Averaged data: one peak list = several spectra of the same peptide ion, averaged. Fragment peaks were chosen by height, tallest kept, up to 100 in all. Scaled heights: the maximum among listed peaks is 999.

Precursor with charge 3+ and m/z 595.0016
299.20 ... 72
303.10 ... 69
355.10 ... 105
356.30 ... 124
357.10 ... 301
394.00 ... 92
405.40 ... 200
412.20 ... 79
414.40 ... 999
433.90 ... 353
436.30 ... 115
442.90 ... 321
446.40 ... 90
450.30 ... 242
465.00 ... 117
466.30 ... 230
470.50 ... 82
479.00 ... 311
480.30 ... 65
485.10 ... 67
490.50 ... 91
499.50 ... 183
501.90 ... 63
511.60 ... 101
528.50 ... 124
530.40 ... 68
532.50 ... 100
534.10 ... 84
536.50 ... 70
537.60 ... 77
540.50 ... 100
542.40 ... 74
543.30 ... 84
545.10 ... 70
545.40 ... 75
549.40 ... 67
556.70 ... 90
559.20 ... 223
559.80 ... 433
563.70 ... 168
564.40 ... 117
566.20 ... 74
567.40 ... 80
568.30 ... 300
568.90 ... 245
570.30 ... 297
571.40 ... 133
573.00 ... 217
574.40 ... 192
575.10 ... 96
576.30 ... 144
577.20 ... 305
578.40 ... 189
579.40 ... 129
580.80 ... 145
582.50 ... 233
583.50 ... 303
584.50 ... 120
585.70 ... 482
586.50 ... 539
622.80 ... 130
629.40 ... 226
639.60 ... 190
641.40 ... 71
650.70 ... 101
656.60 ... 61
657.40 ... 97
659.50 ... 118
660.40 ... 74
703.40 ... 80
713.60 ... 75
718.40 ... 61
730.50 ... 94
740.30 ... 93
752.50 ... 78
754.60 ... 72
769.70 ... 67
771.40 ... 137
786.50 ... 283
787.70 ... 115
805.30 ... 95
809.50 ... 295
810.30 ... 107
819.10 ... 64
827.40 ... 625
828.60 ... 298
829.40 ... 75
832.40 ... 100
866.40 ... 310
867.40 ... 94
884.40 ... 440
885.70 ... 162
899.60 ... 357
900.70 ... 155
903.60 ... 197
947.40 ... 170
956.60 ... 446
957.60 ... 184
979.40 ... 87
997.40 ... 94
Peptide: KLVAQVFLGPTYYQR - very high, 99%
Modified residues: none
Explained intensity: 35%
Bonds covered: 10 of 14
Species: Schizosaccharomyces pombe
Stretches of unproven order: K1-L2, V3-A4, Q5-V6, Q14-R15
Assignments: 303.10 -> y2+; 394.00 -> b7++; 412.20 -> b4+; 414.40 -> y6++; 442.90 -> y7++; 450.30 -> b8++; 466.30 -> y3+; 479.00 -> b9++; 499.50 -> y8++; 573.00 -> y9++; 629.40 -> y4+; 659.50 -> b12++; 730.50 -> y5+; 771.40 -> y13++; 786.50 -> b7+; 827.40 -> y6+; 828.60 -> y6+ isotope; 884.40 -> y7+; 899.60 -> b8+; 900.70 -> b8+ isotope; 956.60 -> b9+; 957.60 -> b9+ isotope

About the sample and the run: Sampled organism(s): Schizosaccharomyces pombe. Acquired with CID fragmentation. Expect fragment mass errors of up to 0.5 m/z.